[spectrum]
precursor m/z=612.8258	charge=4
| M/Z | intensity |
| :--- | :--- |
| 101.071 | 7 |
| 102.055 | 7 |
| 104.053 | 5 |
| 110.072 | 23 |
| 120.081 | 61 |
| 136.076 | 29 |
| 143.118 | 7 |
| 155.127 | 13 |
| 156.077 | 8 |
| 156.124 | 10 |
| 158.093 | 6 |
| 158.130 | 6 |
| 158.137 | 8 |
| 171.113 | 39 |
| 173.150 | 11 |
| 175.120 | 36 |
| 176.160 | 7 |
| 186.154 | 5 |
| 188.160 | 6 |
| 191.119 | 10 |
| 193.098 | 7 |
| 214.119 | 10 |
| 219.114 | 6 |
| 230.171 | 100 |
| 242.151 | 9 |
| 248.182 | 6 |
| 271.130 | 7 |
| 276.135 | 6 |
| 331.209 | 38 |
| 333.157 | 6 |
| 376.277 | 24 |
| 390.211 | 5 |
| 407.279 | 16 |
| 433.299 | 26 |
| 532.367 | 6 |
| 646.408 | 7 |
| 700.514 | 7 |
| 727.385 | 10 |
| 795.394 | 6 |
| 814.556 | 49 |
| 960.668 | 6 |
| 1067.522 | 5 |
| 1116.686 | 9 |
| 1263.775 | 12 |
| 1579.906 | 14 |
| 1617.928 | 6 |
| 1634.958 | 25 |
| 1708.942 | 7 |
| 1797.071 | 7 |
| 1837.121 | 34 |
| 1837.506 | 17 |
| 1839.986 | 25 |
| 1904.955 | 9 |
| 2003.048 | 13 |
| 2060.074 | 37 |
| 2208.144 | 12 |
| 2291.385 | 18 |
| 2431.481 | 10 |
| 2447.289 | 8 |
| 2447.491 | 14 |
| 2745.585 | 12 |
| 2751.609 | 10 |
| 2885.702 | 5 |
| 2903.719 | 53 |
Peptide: IGAFGYMEC[Carbamidomethyl]SAK[TMT6plex]TK[TMT6plex]DGVR
Probability correct: 0.99
Not ruled out: n/a
Mods: carbamidomethylation on C9, a TMT 6/10/11-plex tag on K12 and a TMT 6/10/11-plex tag on K14
Formula: C101[13C]8H176N26[15N]2O31S2
Mass error: +1.4 ppm
Explained intensity: 43%
Peak labels:
- 102.06: immonium E
- 104.05: immonium M
- 120.08: immonium F
- 136.08: immonium Y
- 143.12: a2
- 158.09: y1-NH3
- 171.11: b2
- 175.12: y1
- 230.17: cleaved tag
- 242.15: b3
- 276.14: int. GAF
- 331.21: y3
- 333.16: int. GAFG
- 1579.91: y10
- 1708.94: y11
- 1839.99: y12
- 2003.05: b14
- 2060.07: y14

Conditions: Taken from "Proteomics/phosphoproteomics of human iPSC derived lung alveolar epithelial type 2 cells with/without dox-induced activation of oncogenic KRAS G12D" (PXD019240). The biological source of the sample is Homo sapiens. The protease here was trypsin. Instrument of acquisition: Q Exactive HF-X. Where isotope peaks gave a fragment's charge, it was converted to its singly charged m/z.